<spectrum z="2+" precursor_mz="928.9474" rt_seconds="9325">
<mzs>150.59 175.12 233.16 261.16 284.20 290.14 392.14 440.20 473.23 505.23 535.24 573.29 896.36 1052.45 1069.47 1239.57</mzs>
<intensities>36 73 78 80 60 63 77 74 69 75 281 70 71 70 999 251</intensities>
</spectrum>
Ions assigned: 175.12 y1, 233.16 a2, 261.16 b2, 284.20 internal IGL, 290.14 y2, 392.14 internal FED, 505.23 b4, 535.24 y9++, 1052.45 y9-NH3, 1069.47 y9, 1239.57 y11
Best candidate: LFEDIGLPPMNPQDDR (confidence 0.90)
Formula: C81H125N21O27S
Calculated mass: 1855.8774 Da
Backbone bonds with an ion: 6 of 15
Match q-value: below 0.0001

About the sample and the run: Source species: Pseudomonas aeruginosa PAO1. Recorded for this sample: material: cells; medium: M9 minimal medium; time: 16 h (mid-log phase). Digestion protease: trypsin. The spectra were recorded on Q Exactive.